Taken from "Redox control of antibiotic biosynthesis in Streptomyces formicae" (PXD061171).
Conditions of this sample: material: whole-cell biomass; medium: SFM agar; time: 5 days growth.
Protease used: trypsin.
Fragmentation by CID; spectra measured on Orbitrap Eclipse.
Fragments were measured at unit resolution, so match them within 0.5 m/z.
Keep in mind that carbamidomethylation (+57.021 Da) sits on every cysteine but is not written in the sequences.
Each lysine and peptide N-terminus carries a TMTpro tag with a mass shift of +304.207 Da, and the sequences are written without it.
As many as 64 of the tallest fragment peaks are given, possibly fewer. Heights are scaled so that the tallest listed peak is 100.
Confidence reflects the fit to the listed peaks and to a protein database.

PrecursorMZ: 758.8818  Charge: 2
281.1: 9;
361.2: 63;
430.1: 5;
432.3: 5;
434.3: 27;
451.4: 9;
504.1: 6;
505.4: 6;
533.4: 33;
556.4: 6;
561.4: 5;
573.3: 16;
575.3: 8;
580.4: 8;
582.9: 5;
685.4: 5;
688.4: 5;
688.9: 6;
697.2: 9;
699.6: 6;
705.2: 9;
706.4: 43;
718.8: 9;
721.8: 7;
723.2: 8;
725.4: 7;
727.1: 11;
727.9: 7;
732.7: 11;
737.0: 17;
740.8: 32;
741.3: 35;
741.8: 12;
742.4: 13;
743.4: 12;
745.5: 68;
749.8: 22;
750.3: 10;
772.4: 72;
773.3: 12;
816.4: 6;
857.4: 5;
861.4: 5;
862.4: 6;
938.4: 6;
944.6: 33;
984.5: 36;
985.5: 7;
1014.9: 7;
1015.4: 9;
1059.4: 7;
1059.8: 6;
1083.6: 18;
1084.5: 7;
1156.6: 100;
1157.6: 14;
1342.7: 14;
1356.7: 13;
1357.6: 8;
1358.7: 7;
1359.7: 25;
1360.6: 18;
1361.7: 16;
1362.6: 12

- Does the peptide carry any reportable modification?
  Negative.

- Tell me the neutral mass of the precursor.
  The neutral mass is 1515.749 Da, from (m/z − 1.00728) × 2.

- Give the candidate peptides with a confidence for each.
  EVPDAQPDGER - 99%

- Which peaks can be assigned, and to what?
  1156.6 = b8 | 772.4 = y7 | 745.5 = b4 | 361.2 = y3 | 984.5 = y9 | 533.4 = b2 | 944.6 = b6 | 434.3 = b1 | 749.8 = prec-H2O^2+ | 1083.6 = y10 | 573.3 = y5 | 1342.7 = b10 | 1157.6 = b8 iso1 | 773.3 = y7 iso1 | 1084.5 = y10 iso1 | 985.5 = y9 iso1 | 556.4 = y5-NH3 | 816.4 = b5 | 505.4 = a2